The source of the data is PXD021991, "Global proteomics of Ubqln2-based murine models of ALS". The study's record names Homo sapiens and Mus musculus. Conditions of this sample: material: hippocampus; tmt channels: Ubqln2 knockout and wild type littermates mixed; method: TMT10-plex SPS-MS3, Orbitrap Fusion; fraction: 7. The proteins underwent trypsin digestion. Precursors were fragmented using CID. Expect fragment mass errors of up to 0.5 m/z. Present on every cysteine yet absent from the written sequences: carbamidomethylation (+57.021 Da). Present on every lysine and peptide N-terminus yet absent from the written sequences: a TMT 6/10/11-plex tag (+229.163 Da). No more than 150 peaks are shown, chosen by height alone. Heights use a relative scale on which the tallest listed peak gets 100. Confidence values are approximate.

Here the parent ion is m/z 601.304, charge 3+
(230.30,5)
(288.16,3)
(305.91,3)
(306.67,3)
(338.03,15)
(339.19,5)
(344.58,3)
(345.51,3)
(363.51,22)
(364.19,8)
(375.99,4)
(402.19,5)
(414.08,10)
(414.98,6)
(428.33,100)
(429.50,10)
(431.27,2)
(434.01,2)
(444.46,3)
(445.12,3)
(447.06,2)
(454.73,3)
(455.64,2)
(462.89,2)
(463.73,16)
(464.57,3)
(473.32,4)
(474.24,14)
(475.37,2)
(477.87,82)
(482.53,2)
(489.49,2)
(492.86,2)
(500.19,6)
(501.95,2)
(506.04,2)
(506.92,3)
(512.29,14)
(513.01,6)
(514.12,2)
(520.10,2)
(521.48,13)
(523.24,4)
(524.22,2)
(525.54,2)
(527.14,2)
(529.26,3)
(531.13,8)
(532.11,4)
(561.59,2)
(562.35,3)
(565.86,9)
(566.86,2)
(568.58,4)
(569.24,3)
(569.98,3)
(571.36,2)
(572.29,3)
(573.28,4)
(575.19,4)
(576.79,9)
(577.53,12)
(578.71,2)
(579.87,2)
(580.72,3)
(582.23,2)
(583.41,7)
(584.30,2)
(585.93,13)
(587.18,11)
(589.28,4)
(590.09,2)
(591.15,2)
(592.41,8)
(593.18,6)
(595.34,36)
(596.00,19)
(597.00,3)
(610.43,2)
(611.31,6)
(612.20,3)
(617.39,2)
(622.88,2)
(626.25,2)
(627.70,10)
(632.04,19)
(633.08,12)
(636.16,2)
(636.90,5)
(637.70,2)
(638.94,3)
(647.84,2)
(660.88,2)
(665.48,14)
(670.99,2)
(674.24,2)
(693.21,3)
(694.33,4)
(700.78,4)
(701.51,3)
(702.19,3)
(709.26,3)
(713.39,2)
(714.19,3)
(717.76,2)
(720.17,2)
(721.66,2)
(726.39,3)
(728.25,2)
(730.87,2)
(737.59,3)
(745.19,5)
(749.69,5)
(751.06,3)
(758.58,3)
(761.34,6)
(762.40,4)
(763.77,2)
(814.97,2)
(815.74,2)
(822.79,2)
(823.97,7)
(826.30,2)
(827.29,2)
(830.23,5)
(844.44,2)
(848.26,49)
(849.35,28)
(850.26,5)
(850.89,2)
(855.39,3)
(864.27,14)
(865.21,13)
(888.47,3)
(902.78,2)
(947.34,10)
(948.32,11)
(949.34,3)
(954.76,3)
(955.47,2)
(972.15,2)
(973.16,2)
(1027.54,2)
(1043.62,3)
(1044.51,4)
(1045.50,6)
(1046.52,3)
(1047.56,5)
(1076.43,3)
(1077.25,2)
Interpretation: IMHDEVSETENIR - high, 99%
Theoretical neutral mass: 1800.8879 Da
Share of listed intensity explained: 49%
Cleavages seen: 9 of 12
Measured neutral mass: 1800.890 Da
Fragment assignments: y2 at 288.16; b4++ at 363.51; y3 at 402.19; b5++ at 428.33; b2 or y8++ at 474.24; b6++ at 477.87; b7-H2O++ at 512.29; b7++ at 521.48; y4 at 531.13; b8-H2O++ at 576.79; b8++ at 585.93; y10-H2O++ at 587.18; p-H2O+++ at 595.34; y10++ at 596.00; b3 at 611.31; y5 at 632.04; b4 at 726.39; y6 at 761.34; y7 at 848.26; y7 M+1 at 849.35; b5 at 855.39; y8 at 947.34; y9 at 1076.43; y9 M+1 at 1077.25